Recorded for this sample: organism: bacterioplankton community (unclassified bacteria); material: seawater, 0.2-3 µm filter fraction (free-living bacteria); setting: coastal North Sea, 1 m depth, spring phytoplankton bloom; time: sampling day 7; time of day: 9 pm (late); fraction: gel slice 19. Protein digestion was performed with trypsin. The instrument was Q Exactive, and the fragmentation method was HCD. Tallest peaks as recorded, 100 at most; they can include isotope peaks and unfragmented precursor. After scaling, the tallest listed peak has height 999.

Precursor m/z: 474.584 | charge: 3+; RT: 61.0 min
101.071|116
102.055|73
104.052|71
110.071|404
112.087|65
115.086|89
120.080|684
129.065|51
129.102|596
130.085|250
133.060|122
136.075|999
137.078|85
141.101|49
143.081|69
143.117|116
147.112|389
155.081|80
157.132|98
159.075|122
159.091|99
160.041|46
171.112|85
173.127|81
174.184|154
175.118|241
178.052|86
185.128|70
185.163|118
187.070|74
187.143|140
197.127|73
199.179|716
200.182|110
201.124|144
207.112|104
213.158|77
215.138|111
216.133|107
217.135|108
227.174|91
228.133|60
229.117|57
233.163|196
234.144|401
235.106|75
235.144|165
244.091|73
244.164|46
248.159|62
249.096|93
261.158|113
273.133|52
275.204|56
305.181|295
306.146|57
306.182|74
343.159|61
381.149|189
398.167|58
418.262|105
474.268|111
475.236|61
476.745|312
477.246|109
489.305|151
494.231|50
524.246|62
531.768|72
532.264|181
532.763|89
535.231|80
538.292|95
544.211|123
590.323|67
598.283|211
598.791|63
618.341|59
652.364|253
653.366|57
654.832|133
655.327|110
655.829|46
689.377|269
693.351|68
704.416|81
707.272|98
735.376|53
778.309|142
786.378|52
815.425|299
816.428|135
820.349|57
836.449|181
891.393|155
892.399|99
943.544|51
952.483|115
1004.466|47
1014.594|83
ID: LIDQHYYAIASK, 99%
Chemical formula: C66H100N16O19
Explained intensity: 57%
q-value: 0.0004
Annotation: 136.075 (immonium Y), 199.179 (a2), 129.102 (y1-H2O), 110.071 (immonium H), 234.144 (y2), 147.112 (y1), 476.745 (y8++), 815.425 (y7), 305.181 (y3), 652.364 (y6), 130.085 (y1-NH3), 598.283 (y10++), 381.149 (int. DQH), 532.264 (y9-NH3++), 489.305 (y5), 201.124 (y4-NH3++), 816.428 (y7 isotope), 654.832 (y11++), 544.211 (int. DQHY), 159.075 (int. AS), 101.071 (immonium Q), 952.483 (y8), 200.182 (a2 isotope), 477.246 (y8++ isotope), 216.133 (y2-H2O), 418.262 (y4), 207.112 (int. YA-CO), 157.132 (int. AI-CO), 227.174 (b2), 532.763 (y9-NH3++ isotope), 137.078 (immonium Y isotope), 235.106 (int. YA), 306.182 (y3 isotope), 244.091 (int. DQ), 531.768 (y9-H2O++), 185.128 (int. AI), 398.167 (int. YYA), 229.117 (int. ID), 653.366 (y6 isotope), 494.231 (b8-NH3++), 1004.466 (b8)